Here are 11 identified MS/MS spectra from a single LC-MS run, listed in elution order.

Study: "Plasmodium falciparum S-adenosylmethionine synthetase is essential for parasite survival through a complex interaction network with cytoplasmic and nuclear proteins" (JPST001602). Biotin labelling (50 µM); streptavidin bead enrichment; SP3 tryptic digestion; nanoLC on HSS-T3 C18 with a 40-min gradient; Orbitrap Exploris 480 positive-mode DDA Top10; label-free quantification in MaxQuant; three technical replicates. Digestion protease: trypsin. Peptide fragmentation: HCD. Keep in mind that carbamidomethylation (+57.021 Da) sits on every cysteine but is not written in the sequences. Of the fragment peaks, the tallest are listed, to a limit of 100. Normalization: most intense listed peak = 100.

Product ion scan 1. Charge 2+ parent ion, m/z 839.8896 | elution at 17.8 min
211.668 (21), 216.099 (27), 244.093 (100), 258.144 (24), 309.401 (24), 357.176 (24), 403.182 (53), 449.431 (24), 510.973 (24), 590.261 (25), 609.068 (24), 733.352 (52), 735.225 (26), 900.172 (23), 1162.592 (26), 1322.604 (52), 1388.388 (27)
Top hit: NEICTTNISNEQQK (probable)
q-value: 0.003; Measured neutral mass: 1677.765 Da; Order not fixed by the main ion series: N1-E2, T5-I8, S9-K14
Peak annotations:
a_2: 216.099
b_2: 244.093
y_2-NH3: 258.144
b_3: 357.176
y_6: 733.352
y_10: 1162.592
y_11: 1322.604

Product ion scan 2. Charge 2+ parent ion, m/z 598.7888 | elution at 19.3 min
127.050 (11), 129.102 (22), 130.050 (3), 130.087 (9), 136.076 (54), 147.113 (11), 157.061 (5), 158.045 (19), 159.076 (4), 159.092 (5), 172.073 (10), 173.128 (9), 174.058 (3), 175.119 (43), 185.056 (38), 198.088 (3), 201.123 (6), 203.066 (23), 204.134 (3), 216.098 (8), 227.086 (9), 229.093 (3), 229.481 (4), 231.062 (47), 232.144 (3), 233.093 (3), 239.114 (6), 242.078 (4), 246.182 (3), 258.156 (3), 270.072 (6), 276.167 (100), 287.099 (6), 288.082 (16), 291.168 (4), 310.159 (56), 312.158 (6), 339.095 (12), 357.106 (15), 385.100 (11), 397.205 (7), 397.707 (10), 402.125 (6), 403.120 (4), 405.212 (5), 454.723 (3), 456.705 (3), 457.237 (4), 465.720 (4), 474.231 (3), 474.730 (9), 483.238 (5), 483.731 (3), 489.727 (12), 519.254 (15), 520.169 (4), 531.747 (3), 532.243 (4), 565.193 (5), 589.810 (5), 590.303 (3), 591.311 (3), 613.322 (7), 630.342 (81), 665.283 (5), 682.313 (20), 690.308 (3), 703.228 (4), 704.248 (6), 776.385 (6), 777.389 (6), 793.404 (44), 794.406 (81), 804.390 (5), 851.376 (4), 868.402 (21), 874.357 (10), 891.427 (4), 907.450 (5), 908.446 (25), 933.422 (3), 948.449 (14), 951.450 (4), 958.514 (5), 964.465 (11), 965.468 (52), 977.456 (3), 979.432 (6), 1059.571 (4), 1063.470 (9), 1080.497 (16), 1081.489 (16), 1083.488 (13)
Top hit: ISQWYNNSGK (secure)
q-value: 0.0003; Measured neutral mass: 1195.563 Da; Order not fixed by the main ion series: none
Peak annotations:
y_1-H2O: 129.102
y_1-NH3: 130.087
Y immonium: 136.076
y_1: 147.113
W immonium: 159.092
a_2: 173.128
b_2: 201.123
y_2: 204.134
y_3: 291.168
b_3-NH3: 312.158
y_4: 405.212
y_8-H2O²⁺: 489.727
y_5: 519.254
y_6-NH3: 665.283
y_6: 682.313
y_7-NH3: 851.376
y_7: 868.402
y_8-NH3: 979.432
y_9: 1083.488

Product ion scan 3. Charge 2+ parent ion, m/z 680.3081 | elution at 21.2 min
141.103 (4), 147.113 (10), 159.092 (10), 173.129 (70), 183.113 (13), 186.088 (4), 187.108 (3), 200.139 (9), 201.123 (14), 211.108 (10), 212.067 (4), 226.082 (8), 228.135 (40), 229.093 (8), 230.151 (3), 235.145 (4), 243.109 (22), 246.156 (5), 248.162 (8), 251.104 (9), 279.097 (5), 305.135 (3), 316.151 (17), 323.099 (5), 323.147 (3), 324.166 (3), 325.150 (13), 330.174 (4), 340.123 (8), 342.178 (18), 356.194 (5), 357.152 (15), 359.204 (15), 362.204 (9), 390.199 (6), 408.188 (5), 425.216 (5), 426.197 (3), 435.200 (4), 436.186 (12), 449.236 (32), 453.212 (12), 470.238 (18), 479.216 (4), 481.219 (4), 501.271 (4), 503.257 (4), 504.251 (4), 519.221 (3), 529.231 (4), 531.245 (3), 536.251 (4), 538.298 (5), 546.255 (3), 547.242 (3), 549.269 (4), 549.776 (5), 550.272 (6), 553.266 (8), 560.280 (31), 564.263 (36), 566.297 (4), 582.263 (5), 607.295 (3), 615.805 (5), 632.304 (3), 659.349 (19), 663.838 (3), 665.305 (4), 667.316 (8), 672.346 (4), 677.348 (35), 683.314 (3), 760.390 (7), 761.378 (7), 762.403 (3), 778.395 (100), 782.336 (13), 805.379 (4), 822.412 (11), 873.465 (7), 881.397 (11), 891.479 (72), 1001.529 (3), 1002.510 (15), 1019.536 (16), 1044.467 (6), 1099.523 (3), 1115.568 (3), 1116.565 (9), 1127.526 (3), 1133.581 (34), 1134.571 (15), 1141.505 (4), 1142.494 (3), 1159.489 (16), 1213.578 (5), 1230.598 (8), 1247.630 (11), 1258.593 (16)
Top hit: SIDYVDNYNEK (secure)
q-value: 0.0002; Measured neutral mass: 1358.602 Da; Order not fixed by the main ion series: S1-I2, N9-E10
Peak annotations:
y_1: 147.113
a_2: 173.129
b_2-H2O: 183.113
b_2: 201.123
b_3: 316.151
y_5-H2O²⁺: 325.150
y_3: 390.199
b_4: 479.216
y_4: 553.266
b_5-H2O: 560.280
y_5: 667.316
y_6: 782.336
y_7: 881.397
y_8: 1044.467
y_9: 1159.489

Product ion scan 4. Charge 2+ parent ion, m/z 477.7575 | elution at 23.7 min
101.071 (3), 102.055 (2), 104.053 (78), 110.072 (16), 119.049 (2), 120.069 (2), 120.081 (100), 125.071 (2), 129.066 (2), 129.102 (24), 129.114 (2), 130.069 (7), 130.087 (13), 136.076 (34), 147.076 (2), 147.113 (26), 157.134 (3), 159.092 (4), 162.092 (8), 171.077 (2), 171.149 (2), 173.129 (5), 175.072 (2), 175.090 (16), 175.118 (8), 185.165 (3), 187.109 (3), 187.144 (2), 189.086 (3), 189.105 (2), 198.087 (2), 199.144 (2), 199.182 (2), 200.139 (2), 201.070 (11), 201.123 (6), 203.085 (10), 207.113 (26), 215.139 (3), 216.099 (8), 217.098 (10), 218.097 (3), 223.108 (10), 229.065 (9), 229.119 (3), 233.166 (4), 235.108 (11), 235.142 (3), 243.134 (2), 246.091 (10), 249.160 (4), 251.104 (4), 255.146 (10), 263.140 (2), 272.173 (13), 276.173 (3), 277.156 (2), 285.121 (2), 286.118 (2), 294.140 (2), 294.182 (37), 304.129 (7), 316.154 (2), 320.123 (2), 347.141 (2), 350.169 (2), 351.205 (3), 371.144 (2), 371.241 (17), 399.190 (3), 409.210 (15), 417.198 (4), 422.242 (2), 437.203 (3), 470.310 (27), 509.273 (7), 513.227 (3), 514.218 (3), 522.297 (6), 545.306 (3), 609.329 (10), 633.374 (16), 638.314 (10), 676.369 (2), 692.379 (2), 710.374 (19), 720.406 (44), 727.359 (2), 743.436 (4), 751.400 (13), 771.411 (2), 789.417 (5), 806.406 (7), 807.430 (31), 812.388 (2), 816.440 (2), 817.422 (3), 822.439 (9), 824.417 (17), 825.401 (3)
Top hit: FSSYVVPR (secure)
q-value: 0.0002; Measured neutral mass: 953.500 Da; Order not fixed by the main ion series: none
Peak annotations:
F immonium: 120.081
R immonium: 129.114
Y immonium: 136.076
y_1: 175.118
a_2: 207.113
b_2-H2O: 217.098
b_2: 235.108
y_2-NH3: 255.146
y_2: 272.173
b_3-H2O: 304.129
internal-SYV: 350.169
y_3: 371.241
internal-SSYV: 437.203
y_4: 470.310
y_5: 633.374
y_6: 720.406
y_7: 807.430
Likely interfering peptide: MNTSIDFK, charge 2, m/z 478.23; its peaks: y_1 147.113, b_2 246.091, y_2 294.182, b_3 347.141, y_3 409.210, y_4 522.297, y_5 609.329, y_6 710.374, y_7 824.417

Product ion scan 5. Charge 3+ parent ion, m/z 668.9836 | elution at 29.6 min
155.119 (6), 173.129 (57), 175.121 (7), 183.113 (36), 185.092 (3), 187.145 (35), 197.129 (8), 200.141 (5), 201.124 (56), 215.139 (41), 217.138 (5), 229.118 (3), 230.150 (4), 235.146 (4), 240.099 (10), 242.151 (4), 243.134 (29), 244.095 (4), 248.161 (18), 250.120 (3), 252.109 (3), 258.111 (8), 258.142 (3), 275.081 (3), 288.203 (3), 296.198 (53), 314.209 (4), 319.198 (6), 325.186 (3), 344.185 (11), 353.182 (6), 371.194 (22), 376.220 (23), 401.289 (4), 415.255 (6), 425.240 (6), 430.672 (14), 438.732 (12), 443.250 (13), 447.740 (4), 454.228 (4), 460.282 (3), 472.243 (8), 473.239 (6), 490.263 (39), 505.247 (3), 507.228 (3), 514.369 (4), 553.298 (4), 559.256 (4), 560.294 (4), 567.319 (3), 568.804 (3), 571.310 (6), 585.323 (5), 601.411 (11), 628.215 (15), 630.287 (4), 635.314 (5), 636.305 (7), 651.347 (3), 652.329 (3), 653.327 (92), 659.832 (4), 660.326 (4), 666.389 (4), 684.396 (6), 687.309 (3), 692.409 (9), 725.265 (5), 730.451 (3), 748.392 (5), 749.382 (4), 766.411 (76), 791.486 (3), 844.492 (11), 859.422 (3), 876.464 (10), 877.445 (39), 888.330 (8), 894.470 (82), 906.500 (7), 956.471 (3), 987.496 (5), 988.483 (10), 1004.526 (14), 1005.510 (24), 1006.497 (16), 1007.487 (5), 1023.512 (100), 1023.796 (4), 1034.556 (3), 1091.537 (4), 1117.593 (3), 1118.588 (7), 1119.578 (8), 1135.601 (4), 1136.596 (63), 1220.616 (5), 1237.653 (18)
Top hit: DCTHNPYICNESLIIR (probable)
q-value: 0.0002; Measured neutral mass: 2003.929 Da; Order not fixed by the main ion series: D1-N5
Peak annotations:
y_1: 175.121
y_2: 288.203
y_3: 401.289
y_4: 514.369
y_5: 601.411
b_5: 628.215
b_6: 725.265
y_6: 730.451
y_7: 844.492
b_7: 888.330
y_8-NH3: 987.496
y_8: 1004.526
y_9: 1117.593
Likely interfering peptide: VTLEQLYNGATK, charge 2, m/z 668.86; its peaks: b_2 201.124, y_2 248.161, b_3 314.209, y_3 319.198, y_4 376.220, b_4 443.250, y_5 490.263, b_5 571.310, y_6 653.327, b_6 684.396, y_7 766.411, y_8 894.470, y_9 1023.512, y_10 1136.596, y_11 1237.653

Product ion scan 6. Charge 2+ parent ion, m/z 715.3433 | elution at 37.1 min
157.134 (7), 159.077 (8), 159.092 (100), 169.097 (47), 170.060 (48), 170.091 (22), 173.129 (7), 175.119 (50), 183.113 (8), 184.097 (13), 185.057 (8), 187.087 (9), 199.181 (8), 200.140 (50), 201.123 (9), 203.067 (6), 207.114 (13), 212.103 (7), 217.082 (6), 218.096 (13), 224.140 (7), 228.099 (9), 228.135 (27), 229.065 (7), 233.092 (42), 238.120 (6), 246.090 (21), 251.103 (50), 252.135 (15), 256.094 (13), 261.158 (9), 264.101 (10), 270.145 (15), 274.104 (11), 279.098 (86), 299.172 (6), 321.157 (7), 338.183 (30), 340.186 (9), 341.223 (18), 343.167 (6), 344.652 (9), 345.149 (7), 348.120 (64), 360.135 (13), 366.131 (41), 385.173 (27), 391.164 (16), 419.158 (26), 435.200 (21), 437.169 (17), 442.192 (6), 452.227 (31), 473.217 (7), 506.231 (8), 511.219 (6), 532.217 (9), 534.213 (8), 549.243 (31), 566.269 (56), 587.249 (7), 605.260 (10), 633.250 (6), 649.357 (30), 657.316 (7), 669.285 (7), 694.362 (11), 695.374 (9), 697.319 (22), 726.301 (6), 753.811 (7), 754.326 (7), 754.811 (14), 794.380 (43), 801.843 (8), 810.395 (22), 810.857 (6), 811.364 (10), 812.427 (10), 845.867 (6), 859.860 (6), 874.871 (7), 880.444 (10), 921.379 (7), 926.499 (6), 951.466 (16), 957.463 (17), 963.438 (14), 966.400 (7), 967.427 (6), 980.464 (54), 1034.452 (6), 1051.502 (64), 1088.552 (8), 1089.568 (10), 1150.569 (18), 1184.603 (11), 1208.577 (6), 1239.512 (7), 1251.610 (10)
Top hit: NMNLFIFSSDNK (probable)
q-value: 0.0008; Measured neutral mass: 1428.672 Da; Order not fixed by the main ion series: N1-M2, S8-D10, N11-K12
Peak annotations:
a_2: 218.096
b_2-NH3: 229.065
b_2: 246.090
y_2: 261.158
b_3: 360.135
b_4: 473.217
y_6: 697.319
y_7: 810.395
b_7: 880.444
y_8: 957.463
y_10: 1184.603

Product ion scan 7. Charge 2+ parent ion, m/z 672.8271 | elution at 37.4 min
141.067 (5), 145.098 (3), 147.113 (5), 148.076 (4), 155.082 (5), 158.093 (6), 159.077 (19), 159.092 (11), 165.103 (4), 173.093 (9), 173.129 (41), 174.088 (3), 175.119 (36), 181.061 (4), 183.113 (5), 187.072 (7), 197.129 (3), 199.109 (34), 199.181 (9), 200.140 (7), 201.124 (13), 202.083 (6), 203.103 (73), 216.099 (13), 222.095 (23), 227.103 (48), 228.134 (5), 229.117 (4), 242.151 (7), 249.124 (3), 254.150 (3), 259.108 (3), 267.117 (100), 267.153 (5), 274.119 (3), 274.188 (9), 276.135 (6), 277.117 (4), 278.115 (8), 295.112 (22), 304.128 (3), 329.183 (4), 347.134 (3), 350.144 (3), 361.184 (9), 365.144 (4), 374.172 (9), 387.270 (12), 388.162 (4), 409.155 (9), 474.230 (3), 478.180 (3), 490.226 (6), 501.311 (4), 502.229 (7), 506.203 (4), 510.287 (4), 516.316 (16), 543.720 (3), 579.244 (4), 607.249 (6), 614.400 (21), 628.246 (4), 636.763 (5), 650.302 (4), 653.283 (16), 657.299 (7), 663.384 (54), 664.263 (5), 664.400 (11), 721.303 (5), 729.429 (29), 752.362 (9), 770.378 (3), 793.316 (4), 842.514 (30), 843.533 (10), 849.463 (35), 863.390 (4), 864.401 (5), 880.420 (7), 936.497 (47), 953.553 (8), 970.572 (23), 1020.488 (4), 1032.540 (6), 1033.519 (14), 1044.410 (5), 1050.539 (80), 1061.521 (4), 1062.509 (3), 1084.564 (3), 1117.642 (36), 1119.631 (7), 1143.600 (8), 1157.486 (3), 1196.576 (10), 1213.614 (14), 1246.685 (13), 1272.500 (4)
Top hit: MYNSWFEIVR (secure)
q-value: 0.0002; Measured neutral mass: 1343.640 Da; Order not fixed by the main ion series: none
Peak annotations:
y_1-NH3: 158.093
W immonium: 159.092
y_1: 175.119
a_2: 267.117
y_2: 274.188
b_2: 295.112
internal-YNS-H2O: 347.134
internal-YNS: 365.144
y_3: 387.270
internal-NSW: 388.162
b_3: 409.155
b_4-H2O: 478.180
y_4: 516.316
y_5: 663.384
b_5-H2O: 664.263
y_6: 849.463
y_7: 936.497
y_8-NH3: 1033.519
y_8: 1050.539
y_9-NH3: 1196.576
y_9: 1213.614

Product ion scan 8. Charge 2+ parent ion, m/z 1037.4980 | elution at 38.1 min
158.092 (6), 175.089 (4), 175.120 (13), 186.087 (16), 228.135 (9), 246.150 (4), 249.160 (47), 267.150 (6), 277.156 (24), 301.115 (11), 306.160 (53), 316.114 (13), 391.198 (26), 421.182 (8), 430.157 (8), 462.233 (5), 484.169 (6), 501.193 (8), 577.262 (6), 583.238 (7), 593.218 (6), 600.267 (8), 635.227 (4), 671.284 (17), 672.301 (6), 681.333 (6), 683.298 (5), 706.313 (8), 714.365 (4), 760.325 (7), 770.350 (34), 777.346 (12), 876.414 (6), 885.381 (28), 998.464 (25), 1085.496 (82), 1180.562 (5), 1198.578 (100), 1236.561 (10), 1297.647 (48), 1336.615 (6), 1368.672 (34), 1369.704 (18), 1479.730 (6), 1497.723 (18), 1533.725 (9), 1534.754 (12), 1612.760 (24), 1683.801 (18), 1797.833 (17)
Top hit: YINADEAVLSLDVSYDMR (secure)
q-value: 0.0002; Measured neutral mass: 2072.981 Da; Order not fixed by the main ion series: Y1-I2, S14-Y15
Peak annotations:
y_1-NH3: 158.092
y_1: 175.120
internal-NA: 186.087
internal-IN: 228.135
a_2: 249.160
b_2: 277.156
internal-NAD: 301.115
y_2: 306.160
internal-ADE: 316.114
b_3: 391.198
y_3: 421.182
internal-NADE: 430.157
b_4: 462.233
b_5: 577.262
y_5: 671.284
b_6: 706.313
b_7-NH3: 760.325
y_6: 770.350
b_7: 777.346
b_8: 876.414
y_7: 885.381
y_8: 998.464
y_9: 1085.496
y_10-H2O: 1180.562
y_10: 1198.578
y_11: 1297.647
y_12: 1368.672
y_13-H2O: 1479.730
y_13: 1497.723
y_14: 1612.760
y_15: 1683.801
y_16: 1797.833

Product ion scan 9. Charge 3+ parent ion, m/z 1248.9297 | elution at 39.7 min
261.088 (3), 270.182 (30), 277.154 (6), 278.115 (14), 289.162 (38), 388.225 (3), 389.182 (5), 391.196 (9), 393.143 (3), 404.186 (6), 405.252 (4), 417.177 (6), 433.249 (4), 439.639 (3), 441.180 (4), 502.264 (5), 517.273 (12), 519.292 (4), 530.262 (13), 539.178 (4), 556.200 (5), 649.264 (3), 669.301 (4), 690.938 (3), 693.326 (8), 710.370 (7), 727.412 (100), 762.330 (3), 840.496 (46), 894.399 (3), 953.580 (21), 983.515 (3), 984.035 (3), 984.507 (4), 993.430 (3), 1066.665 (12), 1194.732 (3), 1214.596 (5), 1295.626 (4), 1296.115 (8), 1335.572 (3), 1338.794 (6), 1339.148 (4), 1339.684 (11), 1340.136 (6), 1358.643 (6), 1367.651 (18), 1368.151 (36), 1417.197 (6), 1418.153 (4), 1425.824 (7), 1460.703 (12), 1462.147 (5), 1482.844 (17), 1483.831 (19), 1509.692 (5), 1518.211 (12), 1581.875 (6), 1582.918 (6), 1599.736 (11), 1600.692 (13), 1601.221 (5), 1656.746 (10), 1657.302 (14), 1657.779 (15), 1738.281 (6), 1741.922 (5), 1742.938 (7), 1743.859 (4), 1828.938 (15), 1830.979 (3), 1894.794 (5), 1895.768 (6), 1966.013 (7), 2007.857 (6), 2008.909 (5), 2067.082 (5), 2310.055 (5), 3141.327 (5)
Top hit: GVLYNYDSVGSYCEATHSCVGSGSQLILPILDNR (secure)
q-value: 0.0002; Measured neutral mass: 3743.767 Da; Order not fixed by the main ion series: G1-L3, Y12-A15, G23-S24, P29-I30, N33-R34
Peak annotations:
b_3: 270.182
internal-LY: 277.154
internal-YN: 278.115
y_2: 289.162
internal-LYN: 391.196
internal-NYD: 393.143
y_3: 404.186
a_4: 405.252
b_4: 433.249
internal-YNY: 441.180
y_4: 517.273
b_5-NH3: 530.262
b_6-NH3: 693.326
y_6-NH3: 710.370
y_6: 727.412
y_7: 840.496
b_8-H2O: 894.399
y_8: 953.580
y_18²⁺: 983.515
b_18-H2O²⁺: 993.430
y_9: 1066.665
y_10: 1194.732
y_23²⁺: 1295.626
y_12: 1338.794
y_24²⁺: 1339.148
y_25-H2O²⁺: 1358.643
y_25²⁺: 1367.651
y_25²⁺ isotope: 1368.151
y_26²⁺: 1417.197
y_13: 1425.824
y_27²⁺: 1460.703
y_14: 1482.844
b_28²⁺: 1509.692
y_28²⁺: 1518.211
y_15: 1581.875
y_29²⁺: 1599.736
y_30²⁺: 1656.746
y_31²⁺: 1738.281
y_16: 1741.922
y_16 isotope: 1742.938
y_17: 1828.938
y_18: 1966.013
y_19: 2067.082

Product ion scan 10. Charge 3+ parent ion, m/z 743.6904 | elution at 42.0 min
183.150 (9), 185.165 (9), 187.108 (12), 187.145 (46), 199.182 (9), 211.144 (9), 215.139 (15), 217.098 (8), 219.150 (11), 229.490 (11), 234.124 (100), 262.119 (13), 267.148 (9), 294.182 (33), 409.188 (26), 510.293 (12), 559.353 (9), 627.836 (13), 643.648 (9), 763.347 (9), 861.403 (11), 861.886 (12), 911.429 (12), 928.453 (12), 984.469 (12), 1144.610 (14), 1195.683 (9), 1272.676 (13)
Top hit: NFFVENNADHINFMEIFK (probable)
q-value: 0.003; Measured neutral mass: 2228.049 Da; Order not fixed by the main ion series: N1-F2, E5-I11, N12-I16, F17-K18
Peak annotations:
a_2: 234.124
b_2: 262.119
y_2: 294.182
b_3: 409.188
y_14²⁺: 861.403
y_7-NH3: 911.429
y_7: 928.453
y_16²⁺: 984.469

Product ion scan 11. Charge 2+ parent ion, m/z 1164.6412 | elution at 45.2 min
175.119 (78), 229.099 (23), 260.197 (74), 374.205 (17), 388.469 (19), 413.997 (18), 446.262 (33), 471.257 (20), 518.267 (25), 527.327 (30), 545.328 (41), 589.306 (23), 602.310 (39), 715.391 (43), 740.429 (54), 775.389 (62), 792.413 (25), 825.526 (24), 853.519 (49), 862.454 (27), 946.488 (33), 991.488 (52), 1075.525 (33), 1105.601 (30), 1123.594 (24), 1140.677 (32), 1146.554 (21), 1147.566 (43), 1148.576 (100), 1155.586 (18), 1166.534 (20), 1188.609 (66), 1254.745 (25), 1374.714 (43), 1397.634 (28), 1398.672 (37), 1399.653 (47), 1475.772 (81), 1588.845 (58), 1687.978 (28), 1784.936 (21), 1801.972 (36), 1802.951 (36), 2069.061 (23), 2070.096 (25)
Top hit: KIEGVNVLTSVIESAQDVADLK (probable)
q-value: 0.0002; Measured neutral mass: 2327.268 Da; Order not fixed by the main ion series: K1-V5, N6-V7, S10-V11, S14-D17, A19-D20, L21-K22
Peak annotations:
y_2: 260.197
y_4: 446.262
b_5: 527.327
y_5: 545.328
b_7: 740.429
a_8: 825.526
b_8: 853.519
y_9: 946.488
y_10: 1075.525
b_11: 1140.677
y_11: 1188.609
y_13: 1374.714
y_14: 1475.772
y_15: 1588.845
y_17-NH3: 1784.936
y_17: 1801.972
b_20: 2069.061
y_20-NH3: 2070.096